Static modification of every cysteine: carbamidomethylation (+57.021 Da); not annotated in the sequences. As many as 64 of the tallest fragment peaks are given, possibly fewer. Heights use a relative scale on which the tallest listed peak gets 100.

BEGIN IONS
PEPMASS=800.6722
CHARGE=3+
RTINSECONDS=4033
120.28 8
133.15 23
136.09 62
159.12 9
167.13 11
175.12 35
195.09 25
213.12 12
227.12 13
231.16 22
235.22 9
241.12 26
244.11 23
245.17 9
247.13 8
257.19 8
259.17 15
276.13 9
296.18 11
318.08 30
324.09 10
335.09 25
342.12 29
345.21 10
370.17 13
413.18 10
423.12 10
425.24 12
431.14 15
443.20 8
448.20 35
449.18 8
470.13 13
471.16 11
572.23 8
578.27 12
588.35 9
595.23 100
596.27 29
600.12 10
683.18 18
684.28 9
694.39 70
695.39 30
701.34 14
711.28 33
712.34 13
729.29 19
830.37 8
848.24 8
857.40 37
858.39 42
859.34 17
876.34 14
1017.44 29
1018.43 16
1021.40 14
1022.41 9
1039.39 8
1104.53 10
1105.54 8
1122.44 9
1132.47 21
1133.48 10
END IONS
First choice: EEEFGHFYTQDCYVFLCR
Confidence in the match: 0.99
Formula: C108H146N26O33S2
Theoretical neutral mass: 2398.9987 Da
Protein's organism: Homo sapiens
Neutral mass: 2398.995 Da
Termini: one end was not made by the enzyme
Stretches of unproven order: E1-H6, T9-Q10
Identified fragments:
y1+ 175.12
y2+ 335.09
y3+ 448.20
y4+ 595.23
y5+ 694.39
y6+ 857.40
y7+ 1017.44
y8+ 1132.47
b6+ 729.29
b7+ 876.34
b8+ 1039.39
y2-NH3+ 318.08
y3-NH3+ 431.14
y4-NH3+ 578.27
b2-H2O+ 241.12
b3-H2O+ 370.17
b6-H2O+ 711.28
b7-H2O+ 858.39
b8-H2O+ 1021.40
b9-H2O+ 1122.44
b17-H2O++ 1104.53
a2+ 231.16
a7+ 848.24
imm Y 136.09
y3+ isotope 449.18
y4+ isotope 596.27
y5+ isotope 695.39
b6-H2O+ isotope 712.34
b7-H2O+ isotope 859.34
y7+ isotope 1018.43
b8-H2O+ isotope 1022.41
y8+ isotope 1133.48

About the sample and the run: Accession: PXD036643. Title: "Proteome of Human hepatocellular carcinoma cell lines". organism=Homo sapiens. Conditions of this sample: run type: fraction series; strain: HCCLM3; material: cultured cells; health: hepatocellular carcinoma; medium: DMEM with 10% fetal bovine serum; extract: whole-cell lysate tryptic peptides, high-pH reversed-phase fractionated; fraction: 4. Cleaved with trypsin. Instrument: Q Exactive HF (fragmentation by HCD). The fragment scans are low resolution (about ±0.5 m/z).